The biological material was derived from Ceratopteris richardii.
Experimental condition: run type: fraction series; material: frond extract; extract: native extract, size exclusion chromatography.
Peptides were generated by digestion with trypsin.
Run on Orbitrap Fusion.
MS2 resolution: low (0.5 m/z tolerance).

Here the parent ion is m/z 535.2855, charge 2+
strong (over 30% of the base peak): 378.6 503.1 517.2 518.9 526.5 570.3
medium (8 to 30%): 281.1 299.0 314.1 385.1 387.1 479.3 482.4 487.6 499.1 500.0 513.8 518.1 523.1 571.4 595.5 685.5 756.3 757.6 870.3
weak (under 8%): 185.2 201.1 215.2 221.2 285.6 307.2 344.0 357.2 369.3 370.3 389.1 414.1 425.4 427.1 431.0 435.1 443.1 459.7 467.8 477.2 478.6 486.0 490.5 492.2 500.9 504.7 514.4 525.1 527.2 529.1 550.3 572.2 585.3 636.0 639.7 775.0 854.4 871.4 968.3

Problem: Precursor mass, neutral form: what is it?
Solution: (m/z − 1.00728) × 2 = 1068.556 Da.

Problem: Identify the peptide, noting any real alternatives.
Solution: [Acetyl]-AATAAAADLPR (strong)

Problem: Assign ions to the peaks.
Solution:
  385.1 y3 +LPR
  185.2 b2 +[Acetyl]-AA
  499.1 b6
  570.3 b7 +A
  685.5 b8 +D
  526.5 precursor-H2O++

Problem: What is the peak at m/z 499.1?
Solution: m/z: 499.1 | Ion: b6 | Description: the first 6 residues (AATAAA), charge 1+

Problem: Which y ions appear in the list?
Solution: y3.

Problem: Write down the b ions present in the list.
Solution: b2, b6, b7 and b8.

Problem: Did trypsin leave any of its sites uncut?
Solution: No site was missed.